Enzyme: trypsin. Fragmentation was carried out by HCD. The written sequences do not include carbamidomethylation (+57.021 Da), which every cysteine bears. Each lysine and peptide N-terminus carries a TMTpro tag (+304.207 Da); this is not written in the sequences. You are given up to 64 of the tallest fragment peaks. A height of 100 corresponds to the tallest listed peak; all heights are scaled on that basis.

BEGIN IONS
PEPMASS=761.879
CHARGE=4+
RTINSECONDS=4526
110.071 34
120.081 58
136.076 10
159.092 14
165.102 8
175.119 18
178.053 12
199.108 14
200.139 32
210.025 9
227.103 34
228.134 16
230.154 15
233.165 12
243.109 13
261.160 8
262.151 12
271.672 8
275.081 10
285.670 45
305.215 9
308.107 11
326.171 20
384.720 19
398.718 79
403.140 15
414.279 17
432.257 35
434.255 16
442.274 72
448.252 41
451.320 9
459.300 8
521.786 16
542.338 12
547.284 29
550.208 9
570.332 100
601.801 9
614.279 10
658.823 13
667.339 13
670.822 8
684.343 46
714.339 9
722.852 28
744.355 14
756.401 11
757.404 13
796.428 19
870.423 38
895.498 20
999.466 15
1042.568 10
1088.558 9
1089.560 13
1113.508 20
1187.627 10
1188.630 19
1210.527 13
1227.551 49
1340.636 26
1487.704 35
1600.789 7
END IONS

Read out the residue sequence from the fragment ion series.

The precursor sits at m/z 761.879 with charge 4+, so the neutral mass is 3043.487 Da.

The y-ion series, read from the C-terminus, with a start of 19.018 (water plus a proton):
y1 175.119: +156.101 = R
y2 262.151: +87.032 = S
y4 432.257: +170.106 = maybe A + V, or G + L/I; order not shown
y5 547.284: +115.027 = D
y6 684.343: +137.059 = H
y7 870.423: +186.080 = W
y8 999.466: +129.043 = E
y9 1113.508: +114.042 = N
y10 1227.551: +114.043 = N
y11 1340.636: +113.085 = L/I
y12 1487.704: +147.068 = F
y13 1600.789: +113.085 = L/I
Last y ion to MH+: 1443.71 = residues left unassigned

b series, read from the N-terminus, beginning at a proton (1.007):
b1 442.274: +441.267 = H with the terminal +304.21
b2 570.332: +128.058 = Q
b4 796.428: +226.096 = maybe E + P; order not shown
b5 895.498: +99.070 = V
b6 1042.568: +147.070 = F

The complement of y 1600.789 lies 402.14 from b 1042.568: residues left unassigned

Result: HQ{226.096}VF{402.14}LFLNNEWHD{170.106}SR, incomplete where a mass is shown. I and L are not distinguished.

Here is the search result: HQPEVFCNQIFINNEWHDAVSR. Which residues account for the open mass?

226.096: PE, 226.095 by calculation
402.14: C[Carbamidomethyl]NQ, 402.132 by calculation
170.106: AV, 170.106 by calculation
The whole peptide comes to 3043.468 Da, against 3043.487 measured.

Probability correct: 0.99
Peaks accounted for:
175.119: y1 +R
262.151: y2 +S
432.257: y4 +AV
547.284: y5 +D
684.343: y6 +H
870.423: y7 +W
999.466: y8 +E
1113.508: y9 +N
1227.551: y10 +N
614.279: y10^2
1340.636: y11 +I
670.822: y11^2
1487.704: y12 +F
744.355: y12^2
1600.789: y13 +I
442.274: b1 +H
570.332: b2 +Q
285.670: b2^2
796.428: b4 +PE
398.718: b4^2
895.498: b5 +V
448.252: b5^2
1042.568: b6 +F
521.786: b6^2
601.801: b7^2 +C
658.823: b8^2 +N
722.852: b9^2 +Q
1210.527: y10-NH3
714.339: b9-NH3^2
414.279: a1
542.338: a2
199.108: internal PE-CO
200.139: internal IN-CO
227.103: internal PE
228.134: internal IN
233.165: internal IF-CO
243.109: internal NQ
261.160: internal IF
275.081: internal CN
308.107: internal FC
326.171: internal PEV
403.140: internal CNQ
550.208: internal FCNQ
110.071: Imm-H
120.081: Imm-F
159.092: Imm-W
305.215: whole tag